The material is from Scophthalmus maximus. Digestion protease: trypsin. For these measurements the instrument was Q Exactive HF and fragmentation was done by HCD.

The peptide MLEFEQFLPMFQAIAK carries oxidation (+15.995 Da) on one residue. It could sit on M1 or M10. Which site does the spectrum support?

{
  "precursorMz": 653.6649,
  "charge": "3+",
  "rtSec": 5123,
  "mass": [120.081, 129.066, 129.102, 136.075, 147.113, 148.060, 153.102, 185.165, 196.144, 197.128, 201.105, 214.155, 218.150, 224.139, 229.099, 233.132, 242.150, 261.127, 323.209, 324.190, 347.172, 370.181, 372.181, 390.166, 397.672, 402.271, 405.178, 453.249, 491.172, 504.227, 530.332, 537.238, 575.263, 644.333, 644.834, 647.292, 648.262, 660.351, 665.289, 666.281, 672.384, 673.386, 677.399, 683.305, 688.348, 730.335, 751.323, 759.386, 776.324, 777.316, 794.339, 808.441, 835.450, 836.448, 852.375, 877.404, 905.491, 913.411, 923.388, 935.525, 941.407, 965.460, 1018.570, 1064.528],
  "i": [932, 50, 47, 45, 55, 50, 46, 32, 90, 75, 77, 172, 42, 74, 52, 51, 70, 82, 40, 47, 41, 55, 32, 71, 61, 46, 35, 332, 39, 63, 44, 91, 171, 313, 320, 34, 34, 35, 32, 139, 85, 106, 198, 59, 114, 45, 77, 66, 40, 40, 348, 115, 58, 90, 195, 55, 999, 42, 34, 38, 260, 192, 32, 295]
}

It is on M1, making the peptide M[Oxidation]LEFEQFLPMFQAIAK. The site that agrees with y8^2+ at 453.249, b6 at 794.339 and y8 at 905.491 is M1 and not M10.

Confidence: very high, 99%
Matched peaks: 147.113 y1; 218.150 y2; 402.271 y4; 530.332 y5; 677.399 y6; 808.441 y7; 905.491 y8; 453.249 y8^2+; 1018.570 y9; 261.127 b2; 390.166 b3; 537.238 b4; 666.281 b5; 794.339 b6; 941.407 b7; 129.102 y1-H2O; 197.128 b2-CH4SO; 776.324 b6-H2O; 777.316 b6-NH3; 877.404 b7-CH4SO; 923.388 b7-H2O; 233.132 a2; 913.411 a7; 201.105 int. PM-CO; 229.099 int. PM; 347.172 int. FQA; 405.178 int. FEQ; 504.227 int. PMFQ; 575.263 int. PMFQA; 688.348 int. PMFQAI; 120.081 imm(F)